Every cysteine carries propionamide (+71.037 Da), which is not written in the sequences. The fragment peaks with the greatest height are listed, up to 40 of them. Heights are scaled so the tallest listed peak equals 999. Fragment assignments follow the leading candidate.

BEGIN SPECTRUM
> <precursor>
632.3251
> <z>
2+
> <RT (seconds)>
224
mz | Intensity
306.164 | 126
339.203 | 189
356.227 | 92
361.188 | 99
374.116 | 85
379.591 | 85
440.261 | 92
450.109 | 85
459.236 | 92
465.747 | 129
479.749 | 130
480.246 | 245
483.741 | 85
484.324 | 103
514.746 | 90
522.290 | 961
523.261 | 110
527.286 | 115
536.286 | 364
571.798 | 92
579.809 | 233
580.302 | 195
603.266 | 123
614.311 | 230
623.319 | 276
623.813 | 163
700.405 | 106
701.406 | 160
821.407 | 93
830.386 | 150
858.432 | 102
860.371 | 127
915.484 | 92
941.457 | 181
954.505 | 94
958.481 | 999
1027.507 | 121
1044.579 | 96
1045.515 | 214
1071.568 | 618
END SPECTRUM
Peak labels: 306.164 = y3+, 339.203 = b3-NH3+, 356.227 = b3+, 374.116 = int. DEE, 479.749 = b8++, 484.324 = b4+, 527.286 = b9-H2O++, 536.286 = b9++, 579.809 = b10++, 623.319 = precursor-H2O++, 623.813 = precursor-NH3++, 700.405 = b6+, 941.457 = b8-NH3+, 958.481 = b8+, 1071.568 = b9+
ID: KLNKTDEEISS - almost certain, 99%
Modified residues: none | Elemental formula: C52H90N14O22 | Calculated mass: 1262.6354 Da | Share of listed intensity explained: 49% | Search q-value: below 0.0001 | Protein: Syntaxin-binding protein 1 (STXBP1, P61764) | Measured neutral mass: 1262.636 Da | Residues whose order the peaks leave open: K1-N3, T5-D6

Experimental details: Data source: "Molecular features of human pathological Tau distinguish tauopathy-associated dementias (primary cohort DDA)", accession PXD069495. Sample: Homo sapiens. Recorded for this sample: material: cerebral cortex; clinical group: chronic traumatic encephalopathy; extract: sarkosyl-insoluble fraction. Digestion enzyme: trypsin. The instrument used was timsTOF Pro.